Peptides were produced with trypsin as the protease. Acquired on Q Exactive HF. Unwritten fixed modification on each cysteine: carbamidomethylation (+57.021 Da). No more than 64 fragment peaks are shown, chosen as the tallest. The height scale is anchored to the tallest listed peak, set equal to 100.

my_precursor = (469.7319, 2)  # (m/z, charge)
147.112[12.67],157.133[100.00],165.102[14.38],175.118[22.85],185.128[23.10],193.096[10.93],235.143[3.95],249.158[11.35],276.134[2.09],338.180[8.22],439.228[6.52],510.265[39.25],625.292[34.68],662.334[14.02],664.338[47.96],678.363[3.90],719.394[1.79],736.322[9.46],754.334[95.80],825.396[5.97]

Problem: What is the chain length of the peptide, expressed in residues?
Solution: It has 8 residues.

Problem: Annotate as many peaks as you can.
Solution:
175.12,y1 +R
338.18,y2 +Y
439.23,y3 +T
510.27,y4 +A
625.29,y5 +D
754.33,y6 +E
185.13,b2 +AI
736.32,y6-H2O
157.13,a2

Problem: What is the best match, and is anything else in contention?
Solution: AIEDATYR (confident, 99%)

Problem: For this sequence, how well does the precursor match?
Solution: Theoretical m/z = 469.7325, thus error = -1.3 ppm.

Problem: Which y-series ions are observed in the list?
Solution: y1, y2, y3, y4, y5 and y6.

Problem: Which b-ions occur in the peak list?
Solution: b2.

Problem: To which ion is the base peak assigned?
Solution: That peak, m/z 157.133, is a2: the first 2 residues (AI), charge 1+, minus CO.